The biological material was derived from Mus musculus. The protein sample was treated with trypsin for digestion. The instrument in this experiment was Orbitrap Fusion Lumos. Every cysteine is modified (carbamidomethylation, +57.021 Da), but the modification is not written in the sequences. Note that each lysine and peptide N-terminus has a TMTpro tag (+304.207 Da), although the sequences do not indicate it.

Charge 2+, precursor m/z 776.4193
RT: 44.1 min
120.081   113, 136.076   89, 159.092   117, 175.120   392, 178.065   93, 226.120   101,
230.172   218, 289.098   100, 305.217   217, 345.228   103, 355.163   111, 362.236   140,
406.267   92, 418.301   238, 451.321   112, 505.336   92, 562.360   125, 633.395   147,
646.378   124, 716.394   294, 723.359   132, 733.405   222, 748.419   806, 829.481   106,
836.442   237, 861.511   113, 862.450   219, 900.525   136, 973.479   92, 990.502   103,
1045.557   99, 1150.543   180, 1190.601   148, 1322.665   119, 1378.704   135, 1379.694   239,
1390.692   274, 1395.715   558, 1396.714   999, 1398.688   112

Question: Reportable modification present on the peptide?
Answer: Nope.

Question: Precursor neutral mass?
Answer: 1550.824 Da, which is the difference m/z − 1.00728 multiplied by 2.

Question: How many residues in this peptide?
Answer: Its length is 11 residues.

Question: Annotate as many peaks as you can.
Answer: {"120.081": "imm. F", "159.092": "imm. W", "175.120": "y1", "305.217": "whole tag", "355.163": "PQE internal", "362.236": "b1", "716.394": "b4", "723.359": "y6", "829.481": "b5", "836.442": "y7", "900.525": "b6", "1190.601": "y10"}

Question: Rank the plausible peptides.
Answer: GPQEIAFWGSR
P(correct): 99%

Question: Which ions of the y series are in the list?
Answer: y1, y6, y7 and y10.